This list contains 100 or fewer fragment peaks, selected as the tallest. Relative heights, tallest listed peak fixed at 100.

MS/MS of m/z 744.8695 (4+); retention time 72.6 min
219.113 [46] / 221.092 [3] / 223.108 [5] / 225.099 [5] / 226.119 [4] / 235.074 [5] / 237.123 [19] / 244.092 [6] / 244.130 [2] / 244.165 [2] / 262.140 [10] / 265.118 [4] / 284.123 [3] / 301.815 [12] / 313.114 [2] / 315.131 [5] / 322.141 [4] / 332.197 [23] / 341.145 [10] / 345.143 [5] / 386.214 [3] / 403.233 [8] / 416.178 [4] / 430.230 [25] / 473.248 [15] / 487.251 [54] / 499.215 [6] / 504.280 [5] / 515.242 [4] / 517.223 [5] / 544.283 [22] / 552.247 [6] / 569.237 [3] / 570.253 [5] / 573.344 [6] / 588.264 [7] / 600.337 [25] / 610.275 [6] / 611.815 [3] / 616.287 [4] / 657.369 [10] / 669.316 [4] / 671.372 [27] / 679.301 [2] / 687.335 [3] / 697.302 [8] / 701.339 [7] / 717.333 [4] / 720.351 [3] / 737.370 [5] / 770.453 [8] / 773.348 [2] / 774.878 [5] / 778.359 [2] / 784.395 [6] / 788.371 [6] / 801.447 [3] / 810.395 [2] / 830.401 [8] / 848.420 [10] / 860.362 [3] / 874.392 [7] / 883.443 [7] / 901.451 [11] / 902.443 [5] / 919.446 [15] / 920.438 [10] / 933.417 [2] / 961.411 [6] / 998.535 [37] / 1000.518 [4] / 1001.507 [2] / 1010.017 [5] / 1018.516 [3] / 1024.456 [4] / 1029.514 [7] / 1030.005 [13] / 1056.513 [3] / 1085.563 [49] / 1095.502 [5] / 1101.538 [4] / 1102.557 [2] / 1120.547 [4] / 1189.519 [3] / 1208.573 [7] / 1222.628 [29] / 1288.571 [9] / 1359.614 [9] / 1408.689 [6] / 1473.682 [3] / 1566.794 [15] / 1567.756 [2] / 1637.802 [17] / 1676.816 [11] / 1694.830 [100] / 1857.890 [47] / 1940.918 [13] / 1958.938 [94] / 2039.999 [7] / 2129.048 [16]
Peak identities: 219.11 (b2); 221.09 (internal YG); 225.10 (internal HS); 226.12 (internal GPA); 237.12 (internal TY-28); 244.09 (internal DQ); 244.13 (y5^2); 262.14 (y2); 265.12 (internal TY); 284.12 (internal PAD); 315.13 (internal DQA); 322.14 (internal TYG); 332.20 (b3); 341.15 (internal GPAD); 345.14 (internal TDQ); 403.23 (b4); 416.18 (internal TDQA); 430.23 (y4); 487.25 (y5); 504.28 (b5); 600.34 (y6); 611.82 (y12^2); 671.37 (y7); 720.35 (b7); 774.88 (y15-18^2); 810.40 (y16-18^2); 830.40 (b8-18); 848.42 (b8); 901.45 (b9-18); 919.45 (b9); 920.44 (y18-18^2); 998.54 (y10); 1000.52 (b10-18); 1001.51 (b10-17); 1018.52 (b10); 1029.51 (y20^2); 1056.51 (y21-17^2); 1085.56 (y11); 1095.50 (b21-17^2); 1102.56 (b11-17); 1120.55 (y22-17^2); 1222.63 (y12); 1408.69 (y13); 1566.79 (y15); 1637.80 (y16); 1676.82 (y17-18); 1694.83 (y17); 1857.89 (y18); 1940.92 (y19-18); 1958.94 (y19); 2040.00 (y20-18); 2129.05 (y21)
Best match: AFIATTDQAVTYGAGTWHSPMVALGPADK (very high, 99%)
PTMs: none
Formula: C134H202N34O41S
Theoretical neutral mass: 2975.4487 Da
Precursor error: +0.1 ppm
Explained intensity: 75%
Bonds covered: 21 of 28
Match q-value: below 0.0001
Source protein: Ureidoglycolate hydrolase (SMACR_06275, A0A8S8ZWN3)
Location: 187-215
Stretches of unproven order: A1-F2, T6-D7, G15-T16, P20-V22, P26-A27, D28-K29

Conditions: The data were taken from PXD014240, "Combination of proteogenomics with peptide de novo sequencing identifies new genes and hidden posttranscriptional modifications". The sample analysed here came from Sordaria macrospora. Recorded for this sample: strain: R19027 (wild type); genotype: wild type; genome: PRJNA391581; material: mycelium; time: 7 days; medium: BMM liquid medium; method: trypsin digestion, pH 8. Proteins were digested with trypsin.